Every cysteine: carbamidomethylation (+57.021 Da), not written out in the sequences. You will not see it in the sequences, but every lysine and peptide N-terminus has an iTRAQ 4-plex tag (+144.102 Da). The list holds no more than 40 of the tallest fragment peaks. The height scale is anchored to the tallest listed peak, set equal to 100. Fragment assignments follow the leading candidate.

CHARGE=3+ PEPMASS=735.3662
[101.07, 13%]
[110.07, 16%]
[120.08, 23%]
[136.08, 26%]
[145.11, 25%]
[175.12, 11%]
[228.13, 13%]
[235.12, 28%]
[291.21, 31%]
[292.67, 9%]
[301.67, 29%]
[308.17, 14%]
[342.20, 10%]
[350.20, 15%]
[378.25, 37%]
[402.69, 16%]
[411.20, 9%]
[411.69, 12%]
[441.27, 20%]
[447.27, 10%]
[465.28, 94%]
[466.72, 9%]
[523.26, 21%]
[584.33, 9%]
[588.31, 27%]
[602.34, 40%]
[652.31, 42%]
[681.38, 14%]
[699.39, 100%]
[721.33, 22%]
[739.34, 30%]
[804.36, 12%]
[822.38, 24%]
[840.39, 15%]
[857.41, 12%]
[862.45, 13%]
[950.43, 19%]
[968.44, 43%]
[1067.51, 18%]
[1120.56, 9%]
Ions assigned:
y1 291.21
y2 378.25
y3 465.28
y4 602.34
y4++ 301.67
y5 699.39
y5++ 350.20
y6 862.45
b1 308.17
b3 523.26
b4 652.31
b5 739.34
b6 840.39
b7 968.44
b8 1067.51
y3-H2O 447.27
y4-H2O 584.33
y4-H2O++ 292.67
y5-H2O 681.38
y8-NH3 1120.56
b5-H2O 721.33
b6-H2O 822.38
b7-H2O 950.43
QV internal 228.13
PH internal 235.12
immonium Q 101.07
immonium H 110.07
immonium F 120.08
immonium Y 136.08
whole tag 145.11
Leading candidate: YTNESTQVQFYPHSSK
Probability correct: 99%
Next best: none in contention
Modifications: only the fixed ones; Formula: C93[13C]6H146N24[15N]2O31; Theoretical neutral mass: 2203.0789 Da; Backbone bonds with an ion: 13 of 15; Taxon: Mus musculus; Order not fixed by the main ion series: T2-N3, Q9-F10

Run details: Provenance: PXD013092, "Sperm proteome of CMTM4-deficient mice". Species: Mus musculus. Recorded for this sample: material: sperm; itraq mix: Cmtm4 knockout and wild type. Proteins were cut into peptides with trypsin. Data were collected on Q Exactive.